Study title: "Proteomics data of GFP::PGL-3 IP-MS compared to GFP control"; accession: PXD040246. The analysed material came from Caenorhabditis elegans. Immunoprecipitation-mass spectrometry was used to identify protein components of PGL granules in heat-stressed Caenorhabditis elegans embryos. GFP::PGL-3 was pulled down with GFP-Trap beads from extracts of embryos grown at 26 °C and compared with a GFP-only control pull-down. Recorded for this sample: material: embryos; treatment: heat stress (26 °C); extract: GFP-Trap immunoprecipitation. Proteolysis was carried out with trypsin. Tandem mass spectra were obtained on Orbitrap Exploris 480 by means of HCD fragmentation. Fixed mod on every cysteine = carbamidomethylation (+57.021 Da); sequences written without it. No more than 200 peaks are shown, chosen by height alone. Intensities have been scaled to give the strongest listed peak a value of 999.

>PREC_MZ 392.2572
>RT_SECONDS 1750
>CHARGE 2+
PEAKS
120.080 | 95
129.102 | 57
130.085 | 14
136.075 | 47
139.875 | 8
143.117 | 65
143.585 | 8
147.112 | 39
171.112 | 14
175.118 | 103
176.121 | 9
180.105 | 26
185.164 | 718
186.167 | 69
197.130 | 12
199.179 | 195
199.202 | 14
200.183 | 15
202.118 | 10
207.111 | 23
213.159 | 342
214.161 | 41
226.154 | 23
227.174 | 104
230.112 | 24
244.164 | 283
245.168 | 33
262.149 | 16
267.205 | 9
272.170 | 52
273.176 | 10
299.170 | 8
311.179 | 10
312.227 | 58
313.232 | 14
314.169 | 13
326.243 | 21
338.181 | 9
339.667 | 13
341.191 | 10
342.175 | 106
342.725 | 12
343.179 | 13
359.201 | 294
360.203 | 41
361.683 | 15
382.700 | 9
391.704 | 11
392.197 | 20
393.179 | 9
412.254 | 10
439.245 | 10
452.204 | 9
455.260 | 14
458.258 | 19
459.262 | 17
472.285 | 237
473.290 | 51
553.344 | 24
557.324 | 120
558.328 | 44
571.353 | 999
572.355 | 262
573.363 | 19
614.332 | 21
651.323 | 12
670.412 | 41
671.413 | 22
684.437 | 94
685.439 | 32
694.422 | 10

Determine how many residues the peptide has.
Its length is 7 residues.

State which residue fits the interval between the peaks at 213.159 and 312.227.
The match is valine (V): gap 99.068, residue mass 99.068.

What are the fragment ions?
y1: 175.118
y2: 262.149
y3: 359.201
y4: 472.285
y5: 571.353
y6: 684.437
y6++: 342.725
b2: 213.159
b3: 312.227
y3-H2O: 341.191
y3-NH3: 342.175
y4-NH3: 455.260
y5-H2O: 553.344
a2: 185.164
int(IVL): 326.243
y1 iso1: 176.121
a2 iso1: 186.167
b2 iso1: 214.161
b3 iso1: 313.232
y3-NH3 iso1: 343.179
y3 iso1: 360.203
y4 iso1: 473.290
y5 iso1: 572.355
y5 iso2: 573.363
y6 iso1: 685.439

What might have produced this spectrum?
VIVLPSR 99%

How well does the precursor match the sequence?
Using the theoretical m/z of 392.2580, one obtains an error of -2.0 ppm.

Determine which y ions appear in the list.
y1, y2, y3, y4, y5 and y6.